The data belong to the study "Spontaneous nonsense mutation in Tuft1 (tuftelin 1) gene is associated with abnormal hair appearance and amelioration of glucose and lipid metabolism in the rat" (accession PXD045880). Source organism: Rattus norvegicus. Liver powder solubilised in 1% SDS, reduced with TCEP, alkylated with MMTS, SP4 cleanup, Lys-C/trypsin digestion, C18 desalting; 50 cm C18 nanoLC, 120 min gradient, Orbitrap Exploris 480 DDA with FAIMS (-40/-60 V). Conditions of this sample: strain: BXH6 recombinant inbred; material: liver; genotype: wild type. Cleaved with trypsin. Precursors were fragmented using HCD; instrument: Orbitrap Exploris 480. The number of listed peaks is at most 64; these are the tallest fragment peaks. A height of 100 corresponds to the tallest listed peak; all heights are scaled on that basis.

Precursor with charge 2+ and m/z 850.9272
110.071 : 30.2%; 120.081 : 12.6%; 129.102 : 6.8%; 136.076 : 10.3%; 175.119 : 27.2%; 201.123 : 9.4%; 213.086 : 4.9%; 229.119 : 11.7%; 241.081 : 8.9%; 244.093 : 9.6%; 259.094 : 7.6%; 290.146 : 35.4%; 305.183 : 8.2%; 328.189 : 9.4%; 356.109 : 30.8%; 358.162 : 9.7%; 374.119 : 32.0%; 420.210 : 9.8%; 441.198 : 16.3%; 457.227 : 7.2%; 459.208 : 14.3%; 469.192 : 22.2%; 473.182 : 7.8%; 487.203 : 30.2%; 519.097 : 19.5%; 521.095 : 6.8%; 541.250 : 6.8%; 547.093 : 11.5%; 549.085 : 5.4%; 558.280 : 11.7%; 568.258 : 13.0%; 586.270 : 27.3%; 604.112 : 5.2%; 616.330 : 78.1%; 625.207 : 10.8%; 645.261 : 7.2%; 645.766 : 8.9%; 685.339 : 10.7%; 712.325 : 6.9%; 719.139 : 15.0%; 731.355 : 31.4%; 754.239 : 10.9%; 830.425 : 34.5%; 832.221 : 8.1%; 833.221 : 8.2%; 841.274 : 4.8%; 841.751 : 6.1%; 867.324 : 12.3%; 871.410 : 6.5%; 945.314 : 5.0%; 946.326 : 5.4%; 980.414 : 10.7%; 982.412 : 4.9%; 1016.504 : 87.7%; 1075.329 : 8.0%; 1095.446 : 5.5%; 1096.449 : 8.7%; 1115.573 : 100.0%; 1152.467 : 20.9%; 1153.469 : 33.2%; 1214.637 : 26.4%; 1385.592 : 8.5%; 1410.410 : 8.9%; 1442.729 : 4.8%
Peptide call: EEDLVVWVDPVDGTK
Confidence: 0.99
Other candidates: n/a
Theoretical neutral mass: 1699.8305 Da
Error: +5.5 ppm
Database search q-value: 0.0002
Taxon: Rattus norvegicus
Order taken from the database: P10-V11, G13-K15
Ions assigned:
110.071 : 30.2% "unassigned"; 120.081 : 12.6% "unassigned"; 129.102 : 6.8% "y1-H2O"; 136.076 : 10.3% "unassigned"; 175.119 : 27.2% "unassigned"; 201.123 : 9.4% "int DL-CO"; 213.086 : 4.9% "int DP"; 229.119 : 11.7% "int DL"; 241.081 : 8.9% "b2-H2O"; 244.093 : 9.6% "unassigned"; 259.094 : 7.6% "b2"; 290.146 : 35.4% "unassigned"; 305.183 : 8.2% "y3"; 328.189 : 9.4% "int DLV"; 356.109 : 30.8% "b3-H2O"; 358.162 : 9.7% "int EDL"; 374.119 : 32.0% "b3"; 420.210 : 9.8% "y4"; 441.198 : 16.3% "unassigned"; 457.227 : 7.2% "int EDLV"; 459.208 : 14.3% "a4"; 469.192 : 22.2% "b4-H2O"; 473.182 : 7.8% "unassigned"; 487.203 : 30.2% "b4"; 519.097 : 19.5% "unassigned"; 521.095 : 6.8% "unassigned"; 541.250 : 6.8% "unassigned"; 547.093 : 11.5% "unassigned"; 549.085 : 5.4% "unassigned"; 558.280 : 11.7% "a5"; 568.258 : 13.0% "b5-H2O"; 586.270 : 27.3% "b5"; 604.112 : 5.2% "unassigned"; 616.330 : 78.1% "y6"; 625.207 : 10.8% "unassigned"; 645.261 : 7.2% "unassigned"; 645.766 : 8.9% "unassigned"; 685.339 : 10.7% "b6"; 712.325 : 6.9% "unassigned"; 719.139 : 15.0% "unassigned"; 731.355 : 31.4% "y7"; 754.239 : 10.9% "unassigned"; 830.425 : 34.5% "y8"; 832.221 : 8.1% "unassigned"; 833.221 : 8.2% "unassigned"; 841.274 : 4.8% "unassigned"; 841.751 : 6.1% "unassigned"; 867.324 : 12.3% "unassigned"; 871.410 : 6.5% "b7"; 945.314 : 5.0% "unassigned"; 946.326 : 5.4% "unassigned"; 980.414 : 10.7% "unassigned"; 982.412 : 4.9% "unassigned"; 1016.504 : 87.7% "y9"; 1075.329 : 8.0% "unassigned"; 1095.446 : 5.5% "unassigned"; 1096.449 : 8.7% "unassigned"; 1115.573 : 100.0% "y10"; 1152.467 : 20.9% "unassigned"; 1153.469 : 33.2% "unassigned"; 1214.637 : 26.4% "y11"; 1385.592 : 8.5% "unassigned"; 1410.410 : 8.9% "unassigned"; 1442.729 : 4.8% "unassigned"